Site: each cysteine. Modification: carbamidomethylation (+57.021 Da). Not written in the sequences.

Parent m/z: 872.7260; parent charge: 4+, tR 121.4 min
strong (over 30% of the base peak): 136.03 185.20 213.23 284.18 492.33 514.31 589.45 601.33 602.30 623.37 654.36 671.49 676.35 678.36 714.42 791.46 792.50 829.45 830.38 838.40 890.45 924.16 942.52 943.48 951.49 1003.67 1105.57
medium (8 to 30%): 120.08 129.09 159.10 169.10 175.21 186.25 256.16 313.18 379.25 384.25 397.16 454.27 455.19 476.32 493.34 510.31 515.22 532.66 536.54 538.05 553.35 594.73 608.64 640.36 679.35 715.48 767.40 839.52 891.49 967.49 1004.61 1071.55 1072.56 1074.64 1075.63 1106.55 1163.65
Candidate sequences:
#1 VIPAPLLGEIPWLGVSPSQAATGQYLDLSPLER, fairly high, 90%
Modified residues: none | Formula: C161H255N39O47 | Theoretical neutral mass: 3486.8763 Da | Error: -0.4 ppm | Share of listed intensity explained: 44% | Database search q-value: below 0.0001 | Neutral mass: 3486.875 Da
Peak identities: 175.21 -> y1 | 514.31 -> y4 | 601.33 -> y5 | 714.42 -> y6 | 829.45 -> y7 | 942.52 -> y8 | 1105.57 -> y9 | 553.35 -> y9(2+) | 767.40 -> y14(2+) | 213.23 -> b2 | 890.45 -> b9 | 1003.67 -> b10 | 185.20 -> a2 | 136.03 -> immonium Y | 159.10 -> immonium W | 515.22 -> y4+i | 602.30 -> y5+i | 715.48 -> y6+i | 830.38 -> y7+i | 891.49 -> b9+i | 1004.61 -> b10+i | 1106.55 -> y9+i

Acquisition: The sample was taken from Salmonella phage SPN3US. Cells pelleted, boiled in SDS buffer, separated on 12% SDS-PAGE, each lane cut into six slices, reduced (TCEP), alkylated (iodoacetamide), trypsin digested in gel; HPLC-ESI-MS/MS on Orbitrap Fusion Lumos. Recorded for this sample: material: cells; medium: M9CA medium with glucose. Protein cleavage by trypsin. Instrument of acquisition: Orbitrap Fusion Lumos. Low-resolution MS/MS; allow 0.5 m/z on fragment masses.